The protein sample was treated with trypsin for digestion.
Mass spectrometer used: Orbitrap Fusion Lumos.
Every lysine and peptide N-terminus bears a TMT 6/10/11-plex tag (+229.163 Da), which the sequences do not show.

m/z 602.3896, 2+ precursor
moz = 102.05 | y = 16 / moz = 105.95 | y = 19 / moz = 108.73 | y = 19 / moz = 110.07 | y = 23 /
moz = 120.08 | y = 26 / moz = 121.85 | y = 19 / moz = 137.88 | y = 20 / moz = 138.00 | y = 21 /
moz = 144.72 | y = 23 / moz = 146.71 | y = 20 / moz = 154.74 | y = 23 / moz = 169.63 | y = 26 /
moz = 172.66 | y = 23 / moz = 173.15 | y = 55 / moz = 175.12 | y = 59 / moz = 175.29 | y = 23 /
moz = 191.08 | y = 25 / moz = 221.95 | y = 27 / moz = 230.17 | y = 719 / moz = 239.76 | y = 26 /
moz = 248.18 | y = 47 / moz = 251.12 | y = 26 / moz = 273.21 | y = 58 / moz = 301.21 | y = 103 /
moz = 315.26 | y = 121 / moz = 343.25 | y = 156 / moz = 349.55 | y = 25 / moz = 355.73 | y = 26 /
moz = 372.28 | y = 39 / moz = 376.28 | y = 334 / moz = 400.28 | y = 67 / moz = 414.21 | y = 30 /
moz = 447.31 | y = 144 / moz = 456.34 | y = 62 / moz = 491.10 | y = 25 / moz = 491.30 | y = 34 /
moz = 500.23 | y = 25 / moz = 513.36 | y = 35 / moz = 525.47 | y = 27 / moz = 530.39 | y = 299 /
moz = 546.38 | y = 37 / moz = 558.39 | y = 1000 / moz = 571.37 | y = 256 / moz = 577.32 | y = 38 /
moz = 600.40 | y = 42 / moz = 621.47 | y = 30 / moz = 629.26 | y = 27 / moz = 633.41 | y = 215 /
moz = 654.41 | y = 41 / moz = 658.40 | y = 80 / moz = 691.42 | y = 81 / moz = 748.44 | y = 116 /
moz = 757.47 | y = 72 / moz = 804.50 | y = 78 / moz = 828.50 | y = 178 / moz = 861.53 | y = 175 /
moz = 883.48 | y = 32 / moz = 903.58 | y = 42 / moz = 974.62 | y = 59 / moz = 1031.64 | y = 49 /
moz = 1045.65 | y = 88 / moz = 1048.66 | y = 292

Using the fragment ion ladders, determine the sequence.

Precursor m/z 602.3896 at 2+ works out to 1202.765 Da neutral mass.

We read the y series from the C-terminus, starting from water plus a proton (19.018):
y1 376.28: +357.26 = K(+229.16)
y2 447.31: +71.03 = A
y3 546.38: +99.07 = V
y4 633.41: +87.03 = S
y5 748.44: +115.03 = D
y6 861.53: +113.09 = L/I
Delta mass, final y ion to intact peptide (MH+): 342.24 = L/I with the terminal +229.16

The b-ion series, read from the N-terminus, with a start of 1.007 (one proton):
b1 343.25: +342.24 = L/I with the terminal +229.16
b2 456.34: +113.09 = L/I
b3 571.37: +115.03 = D
b4 658.40: +87.03 = S
b5 757.47: +99.07 = V
b6 828.50: +71.03 = A
Mass difference, last b ion to MH+ minus H2O: 357.26 = K(+229.16)

The match is the peptide ILDSVAK. Its calculated mass is 1202.764 Da. The mass differences alone cannot distinguish L from I.

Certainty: confident, 99%
Fragment ions:
  230.17 tag ion
  376.28 y1
  571.37 b3
  633.41 y4
  828.50 b6
  861.53 y6
  343.25 b1
  447.31 y2
  315.26 a1
  748.44 y5
  658.40 b4
  757.47 b5
  456.34 b2
  546.38 y3